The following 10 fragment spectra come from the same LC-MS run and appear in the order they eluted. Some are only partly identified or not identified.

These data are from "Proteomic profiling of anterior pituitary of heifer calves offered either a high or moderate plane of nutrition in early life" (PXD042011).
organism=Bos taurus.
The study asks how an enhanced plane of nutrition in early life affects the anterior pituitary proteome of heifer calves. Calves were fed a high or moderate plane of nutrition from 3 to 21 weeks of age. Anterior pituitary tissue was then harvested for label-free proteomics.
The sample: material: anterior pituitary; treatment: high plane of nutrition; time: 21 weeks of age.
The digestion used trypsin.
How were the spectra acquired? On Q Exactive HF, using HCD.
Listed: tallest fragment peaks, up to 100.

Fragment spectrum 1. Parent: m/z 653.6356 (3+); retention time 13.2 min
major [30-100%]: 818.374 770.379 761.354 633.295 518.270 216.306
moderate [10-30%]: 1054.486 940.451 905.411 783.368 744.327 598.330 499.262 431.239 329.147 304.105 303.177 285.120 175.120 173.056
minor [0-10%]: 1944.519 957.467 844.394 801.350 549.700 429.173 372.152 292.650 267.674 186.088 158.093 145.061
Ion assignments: 175.120 is y1; 303.177 is y2; 431.239 is y3; 518.270 is y4; 633.295 is y5; 761.354 is y6; 818.374 is y7; 905.411 is y8; 844.394 is y16^2+; 173.056 is b2; 329.147 is b4; 598.330 is b6; 770.379 is b8; 940.451 is b10; 1054.486 is b11; 158.093 is y1-17; 744.327 is y6-17; 801.350 is y7-17; 145.061 is a2; 186.088 is internal GQ; 285.120 is internal P[+15.9949]GN; 372.152 is internal P[+15.9949]GNS; 429.173 is internal P[+15.9949]GNSG
Candidate: GDVGIRGDP[+15.9949]GNSGQDSQQR
P(correct): 75%

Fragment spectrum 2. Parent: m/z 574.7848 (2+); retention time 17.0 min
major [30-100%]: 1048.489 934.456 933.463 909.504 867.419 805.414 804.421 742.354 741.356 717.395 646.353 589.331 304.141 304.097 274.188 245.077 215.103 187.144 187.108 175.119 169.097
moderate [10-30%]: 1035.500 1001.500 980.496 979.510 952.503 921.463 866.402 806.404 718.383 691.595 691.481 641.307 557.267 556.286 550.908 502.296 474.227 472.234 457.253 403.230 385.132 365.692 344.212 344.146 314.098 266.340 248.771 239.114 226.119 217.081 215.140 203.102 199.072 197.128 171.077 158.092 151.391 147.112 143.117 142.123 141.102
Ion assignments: 175.119 is y1; 274.188 is y2; 403.230 is y3; 502.296 is y4; 589.331 is y5; 646.353 is y6; 717.395 is y7; 804.421 is y8; 933.463 is y9; 1048.489 is y10; 215.103 is b2; 344.146 is b3; 158.092 is y1-17; 187.108 is a2
Candidate: VDESAGSVEVR at M+1
P(correct): 99%
Modified residues: none | Protein: FRAS1-related extracellular matrix protein 2 (FREM2, F1MFH3) | Species: Bos taurus

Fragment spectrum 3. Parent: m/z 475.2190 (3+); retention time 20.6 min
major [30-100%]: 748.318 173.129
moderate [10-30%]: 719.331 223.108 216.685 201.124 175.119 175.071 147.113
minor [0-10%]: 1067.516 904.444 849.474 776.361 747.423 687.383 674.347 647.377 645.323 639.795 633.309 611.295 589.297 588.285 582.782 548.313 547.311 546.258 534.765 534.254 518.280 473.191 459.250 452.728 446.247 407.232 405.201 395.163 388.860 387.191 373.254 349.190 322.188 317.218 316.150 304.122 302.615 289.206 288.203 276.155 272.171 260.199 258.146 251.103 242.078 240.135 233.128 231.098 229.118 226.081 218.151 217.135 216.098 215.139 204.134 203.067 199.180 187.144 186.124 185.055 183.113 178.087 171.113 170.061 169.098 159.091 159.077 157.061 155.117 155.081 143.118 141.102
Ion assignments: 175.119 is y1; 322.188 is y2; 459.250 is y3; 588.285 is y4; 719.331 is y5; 904.444 is y6; 452.728 is y6^2+; 1067.516 is y7; 534.254 is y7^2+; 582.782 is y8^2+; 388.860 is y8^3+; 611.295 is y9^2+; 203.067 is b2; 185.055 is b2-18; 242.078 is b3-18; 175.071 is a2
Candidate: DSGPYK[+57.0215]MEHFR
P(correct): 70%

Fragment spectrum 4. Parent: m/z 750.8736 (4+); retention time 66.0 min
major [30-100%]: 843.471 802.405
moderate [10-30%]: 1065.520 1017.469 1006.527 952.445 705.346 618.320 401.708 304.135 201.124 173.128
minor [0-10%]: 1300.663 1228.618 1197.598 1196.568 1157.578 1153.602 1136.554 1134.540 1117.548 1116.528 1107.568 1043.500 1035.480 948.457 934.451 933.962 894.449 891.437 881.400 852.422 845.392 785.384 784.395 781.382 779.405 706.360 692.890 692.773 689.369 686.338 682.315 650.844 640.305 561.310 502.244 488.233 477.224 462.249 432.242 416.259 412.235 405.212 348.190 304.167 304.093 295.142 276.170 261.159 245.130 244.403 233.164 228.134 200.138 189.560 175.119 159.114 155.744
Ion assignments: 175.119 is y1; 416.259 is y3; 618.320 is y5; 705.346 is y6; 802.405 is y7; 401.708 is y7^2+; 1157.578 is y11; 1228.618 is y12; 933.962 is y17^2+; 462.249 is b4; 561.310 is b5; 689.369 is b6; 891.437 is b8; 948.457 is b9; 1035.480 is b10; 1134.540 is b11; 1043.500 is b20^2+; 784.395 is y7-18; 785.384 is y7-17; 1017.469 is b10-18; 1116.528 is b11-18; 1117.548 is b11-17; 200.138 is internal VQ-28; 228.134 is internal VQ; 245.130 is internal PF; 502.244 is internal PFWA
Candidate: [+57.0215]-GPHLVQSDGSVPFWAHAGNAIPSSDQIR
P(correct): 40%
Competing matches: GPH[+57.0215]LVQSDGSVPFWAHAGNAIPSSDQIR (prob. 25%)
The peaks do not settle the modification site.

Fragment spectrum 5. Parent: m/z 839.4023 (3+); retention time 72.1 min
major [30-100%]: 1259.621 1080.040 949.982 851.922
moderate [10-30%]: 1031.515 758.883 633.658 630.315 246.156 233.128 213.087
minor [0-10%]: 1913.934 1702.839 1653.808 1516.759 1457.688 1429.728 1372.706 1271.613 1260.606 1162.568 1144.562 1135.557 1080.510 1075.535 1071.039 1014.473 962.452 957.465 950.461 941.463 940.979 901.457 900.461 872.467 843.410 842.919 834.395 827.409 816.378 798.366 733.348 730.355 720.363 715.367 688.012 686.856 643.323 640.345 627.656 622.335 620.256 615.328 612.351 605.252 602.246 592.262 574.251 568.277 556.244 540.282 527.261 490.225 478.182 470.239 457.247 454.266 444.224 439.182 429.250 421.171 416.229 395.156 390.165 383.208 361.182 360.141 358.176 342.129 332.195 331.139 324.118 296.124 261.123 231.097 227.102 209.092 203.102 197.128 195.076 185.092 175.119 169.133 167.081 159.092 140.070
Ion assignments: none
Candidate: unknown

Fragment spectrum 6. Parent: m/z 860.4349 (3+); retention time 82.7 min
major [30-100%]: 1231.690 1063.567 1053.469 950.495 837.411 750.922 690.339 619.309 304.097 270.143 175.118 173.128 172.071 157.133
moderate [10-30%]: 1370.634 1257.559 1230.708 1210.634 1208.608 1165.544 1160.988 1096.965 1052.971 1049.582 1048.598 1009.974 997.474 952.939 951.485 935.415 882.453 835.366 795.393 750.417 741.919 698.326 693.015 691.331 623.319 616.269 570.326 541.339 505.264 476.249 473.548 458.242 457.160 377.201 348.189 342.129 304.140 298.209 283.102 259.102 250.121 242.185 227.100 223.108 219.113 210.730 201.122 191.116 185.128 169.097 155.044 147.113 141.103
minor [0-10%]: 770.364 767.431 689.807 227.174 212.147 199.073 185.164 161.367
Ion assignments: 147.113 is y1; 377.201 is y3; 505.264 is y4; 619.309 is y5; 690.339 is y6; 837.411 is y7; 950.495 is y8; 1063.567 is y9; 1210.634 is y10; 185.128 is b2; 298.209 is b3; 541.339 is b5; 767.431 is b7; 882.453 is b8; 1208.608 is b11; 750.417 is b7-17; 157.133 is a2; 342.129 is internal DPE
Candidate: AILKDPEDPTQC[+57.0215]FLLFANQTEK at M+1
P(correct): 99%
Modified residues: carbamidomethylation on C12 | Protein: NADH-cytochrome b5 reductase 1 (CYB5R1, Q3MHW9) | Species: Bos taurus

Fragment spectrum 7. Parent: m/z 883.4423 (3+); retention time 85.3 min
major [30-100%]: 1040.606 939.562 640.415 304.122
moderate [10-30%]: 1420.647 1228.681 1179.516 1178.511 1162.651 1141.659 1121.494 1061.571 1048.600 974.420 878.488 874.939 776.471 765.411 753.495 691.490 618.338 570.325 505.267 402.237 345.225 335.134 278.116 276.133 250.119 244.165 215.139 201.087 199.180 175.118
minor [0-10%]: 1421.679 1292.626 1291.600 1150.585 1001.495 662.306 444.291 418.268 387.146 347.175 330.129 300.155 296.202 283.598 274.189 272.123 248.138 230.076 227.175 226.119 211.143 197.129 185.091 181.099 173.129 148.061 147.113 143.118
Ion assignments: 175.118 is y1; 274.189 is y2; 345.225 is y3; 444.291 is y4; 640.415 is y6; 753.495 is y7; 939.562 is y9; 1040.606 is y10; 1141.659 is y11; 1228.681 is y12; 974.420 is b8; 1121.494 is b9; 1178.511 is b10; 1291.600 is b11; 1420.647 is b12; 300.155 is internal GLE; 1179.516 is b10 M+1
Candidate: TFSH[+57.0215]ELSDFGLESTTGEIPVVAVR
P(correct): 35%
Competing matches: [+57.0215]-TFSHELSDFGLESTTGEIPVVAVR (prob. 10%); TFSHE[+57.0215]LSDFGLESTTGEIPVVAVR (prob. 5%); TFSHELSD[+57.0215]FGLESTTGEIPVVAVR (prob. 5%)
The peaks do not settle the modification site.

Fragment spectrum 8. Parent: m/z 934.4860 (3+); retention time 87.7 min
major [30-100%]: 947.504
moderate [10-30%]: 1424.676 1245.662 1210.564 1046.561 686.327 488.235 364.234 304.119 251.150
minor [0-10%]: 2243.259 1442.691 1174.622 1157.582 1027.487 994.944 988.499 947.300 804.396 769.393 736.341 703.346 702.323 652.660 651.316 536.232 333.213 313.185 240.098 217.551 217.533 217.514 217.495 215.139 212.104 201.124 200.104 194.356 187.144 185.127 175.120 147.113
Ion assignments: 147.113 is y1; 333.213 is y3; 947.504 is y9; 1046.561 is y10; 1174.622 is y11; 1245.662 is y12; 251.150 is b2; 364.234 is b3; 1442.691 is b12; 215.139 is y4-17^2+; 1210.564 is b10-18; 1424.676 is b12-18; 769.393 is b13-18^2+; 185.127 is internal IA; 200.104 is internal AQ; 201.124 is internal SL; 313.185 is internal IAQ
Candidate: LHIPWSYEDSLTIAQVPSSTEISVK at M+1
P(correct): 90%
Modified residues: none | Protein: GPI inositol-deacylase (PGAP1, A0AAA9TUT1) | Species: Bos taurus

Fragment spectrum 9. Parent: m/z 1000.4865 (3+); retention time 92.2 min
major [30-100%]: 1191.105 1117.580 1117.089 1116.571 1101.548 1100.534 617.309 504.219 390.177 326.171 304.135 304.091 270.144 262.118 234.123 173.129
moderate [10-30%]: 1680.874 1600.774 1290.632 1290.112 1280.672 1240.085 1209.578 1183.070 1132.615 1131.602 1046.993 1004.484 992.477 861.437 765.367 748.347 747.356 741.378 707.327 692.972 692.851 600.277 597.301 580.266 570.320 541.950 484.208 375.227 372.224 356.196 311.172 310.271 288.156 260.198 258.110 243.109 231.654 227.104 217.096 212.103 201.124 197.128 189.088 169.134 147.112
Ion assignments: 147.112 is y1; 861.437 is y7; 1183.070 is y19^2+; 1290.112 is y21^2+; 189.088 is b2; 288.156 is b3; 748.347 is b7; 1004.484 is b17^2+; 270.144 is b3-18
Candidate: TSVMTLDETEELPREYLEANWTLEK at M+2
P(correct): 90%
Modified residues: none | Protein: Nuclear pore complex protein (NUP107, E1BDU0) | Species: Bos taurus

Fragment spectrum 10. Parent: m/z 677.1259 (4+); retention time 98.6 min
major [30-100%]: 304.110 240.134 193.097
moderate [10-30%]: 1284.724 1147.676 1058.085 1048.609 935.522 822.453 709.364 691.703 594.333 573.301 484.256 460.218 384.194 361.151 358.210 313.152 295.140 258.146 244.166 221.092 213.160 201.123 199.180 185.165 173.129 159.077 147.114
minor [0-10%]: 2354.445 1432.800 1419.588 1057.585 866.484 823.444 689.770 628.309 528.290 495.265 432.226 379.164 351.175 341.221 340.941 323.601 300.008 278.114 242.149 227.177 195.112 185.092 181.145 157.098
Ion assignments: 147.114 is y1; 244.166 is y2; 358.210 is y3; 495.265 is y4; 594.333 is y5; 709.364 is y6; 822.453 is y7; 935.522 is y8; 1048.609 is y9; 1147.676 is y10; 1284.724 is y11; 1057.585 is y19^2+; 221.092 is b2; 278.114 is b3; 379.164 is b4; 361.151 is b4-18; 460.218 is b5-18; 573.301 is b6-18; 193.097 is a2; 157.098 is internal PS-28; 159.077 is internal GT; 173.129 is internal TV-28; 185.092 is internal PS; 185.165 is internal VI-28; 199.180 is internal LL-28; 201.123 is internal TV; 213.160 is internal VI; 227.177 is internal LL; 240.134 is internal GTV-18; 258.146 is internal GTV; 295.140 is internal PSQ-18; 313.152 is internal PSQ; 351.175 is internal VHN; 1058.085 is y19^2+ M+1
Candidate: GYGTVIPSQASLVFHVLLIDVHNPK at M+1
P(correct): 98%
Modified residues: none | Protein: Peptidyl-prolyl cis-trans isomerase FKBP10 (FKBP10, Q2HJ89) | Species: Bos taurus